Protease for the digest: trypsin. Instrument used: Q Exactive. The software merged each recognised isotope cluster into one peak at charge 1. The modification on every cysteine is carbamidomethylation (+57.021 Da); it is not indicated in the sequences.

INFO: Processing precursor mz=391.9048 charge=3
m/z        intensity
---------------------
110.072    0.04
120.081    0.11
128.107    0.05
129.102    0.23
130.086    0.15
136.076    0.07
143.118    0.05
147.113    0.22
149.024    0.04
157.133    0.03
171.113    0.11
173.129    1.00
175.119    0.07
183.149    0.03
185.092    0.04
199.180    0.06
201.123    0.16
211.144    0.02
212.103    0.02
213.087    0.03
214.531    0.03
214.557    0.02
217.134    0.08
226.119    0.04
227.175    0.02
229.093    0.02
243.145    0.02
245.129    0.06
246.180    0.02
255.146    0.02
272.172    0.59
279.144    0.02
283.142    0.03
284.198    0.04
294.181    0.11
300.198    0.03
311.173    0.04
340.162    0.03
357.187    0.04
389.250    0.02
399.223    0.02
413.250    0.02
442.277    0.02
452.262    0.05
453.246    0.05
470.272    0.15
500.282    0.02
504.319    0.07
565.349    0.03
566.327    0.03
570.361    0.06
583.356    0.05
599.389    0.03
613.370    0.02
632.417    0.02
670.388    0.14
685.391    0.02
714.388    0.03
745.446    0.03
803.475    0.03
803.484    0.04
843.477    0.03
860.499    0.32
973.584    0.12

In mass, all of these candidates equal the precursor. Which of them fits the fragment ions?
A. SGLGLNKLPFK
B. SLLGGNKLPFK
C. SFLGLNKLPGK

Option B.

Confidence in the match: 99%
Peak annotations: 120.081 imm F | 129.102 y1-18 | 130.086 y1-17 | 143.118 LG-28 internal | 147.113 y1 | 171.113 LG internal | 173.129 a2 | 183.149 LP-28 internal | 199.180 LL-28 internal | 201.123 b2 | 211.144 LP internal | 217.134 PF-28 internal | 227.175 LL internal | 229.093 GGN internal | 243.145 NK internal | 245.129 PF internal | 284.198 LLG internal | 294.181 y2 | 357.187 GGNK internal | 413.250 GNKL internal | 504.319 y4 | 632.417 y5 | 670.388 b7 | 803.475 y7 | 843.477 y8-17 | 860.499 y8 | 973.584 y9